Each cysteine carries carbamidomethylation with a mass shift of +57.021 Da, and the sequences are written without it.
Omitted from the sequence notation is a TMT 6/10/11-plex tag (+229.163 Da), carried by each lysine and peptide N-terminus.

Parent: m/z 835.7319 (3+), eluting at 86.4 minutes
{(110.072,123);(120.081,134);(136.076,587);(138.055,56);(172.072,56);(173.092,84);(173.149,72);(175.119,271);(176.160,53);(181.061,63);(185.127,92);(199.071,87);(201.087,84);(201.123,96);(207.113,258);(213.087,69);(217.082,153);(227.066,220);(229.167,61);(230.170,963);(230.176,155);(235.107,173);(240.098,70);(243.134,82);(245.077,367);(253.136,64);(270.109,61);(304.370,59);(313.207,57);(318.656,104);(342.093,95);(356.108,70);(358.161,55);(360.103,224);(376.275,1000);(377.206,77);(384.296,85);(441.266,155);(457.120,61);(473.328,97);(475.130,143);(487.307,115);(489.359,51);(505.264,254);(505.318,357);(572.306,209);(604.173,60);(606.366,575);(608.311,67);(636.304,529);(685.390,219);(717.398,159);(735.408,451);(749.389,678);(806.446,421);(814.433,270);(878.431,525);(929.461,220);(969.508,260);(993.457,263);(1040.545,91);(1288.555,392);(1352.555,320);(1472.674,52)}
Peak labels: 136.076 is Y immonium; 173.092 is int. AE-CO; 185.127 is int. LA; 201.087 is int. AE; 207.113 is int. AY-CO; 217.082 is int. ED-CO; 227.066 is int. ED-H2O; 230.170 is intact tag; 235.107 is int. AY; 243.134 is int. LE; 245.077 is int. ED; 342.093 is int. DED-H2O; 358.161 is int. LED; 360.103 is int. DED; 376.275 is y1+; 377.206 is b1+; 441.266 is b2-CH4SO+; 475.130 is int. DEDD; 487.307 is y2-H2O+; 505.264 is b2+; 505.318 is y2+; 572.306 is b3-CH4SO+; 606.366 is y3+; 608.311 is a3+; 636.304 is b3+; 685.390 is b4-CH4SO+; 717.398 is y4-H2O+; 735.408 is y4+; 749.389 is b4+; 806.446 is y5+; 814.433 is b5-CH4SO+; 878.431 is b5+; 929.461 is b6-CH4SO+; 969.508 is y6+; 993.457 is b6+; 1040.545 is y7+; 1288.555 is b9-CH4SO+; 1352.555 is b9+; 1472.674 is b11-CH4SO+
Candidate: M[Oxidation]QMLEDEDDLAYAETEK - 99%
Mods: oxidation on M1; Theoretical neutral mass: 2504.1704 Da; Error: +1.4 ppm; Backbone bonds with an ion: 14 of 16; Protein match: Cytoplasmic dynein 1 heavy chain 1 (DYNC1H1, Q14204); Residues: 4346-4362; Species: Homo sapiens; Precursor neutral mass: 2504.174 Da

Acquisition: This one is from Homo sapiens. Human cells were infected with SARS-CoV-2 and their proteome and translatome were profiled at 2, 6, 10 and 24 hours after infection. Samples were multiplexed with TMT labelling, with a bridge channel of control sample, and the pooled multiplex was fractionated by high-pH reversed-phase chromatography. Sample conditions: run type: fraction series; material: cells; fraction: 1. Protein cleavage by trypsin. Fragmentation: HCD; instrument: Q Exactive HF.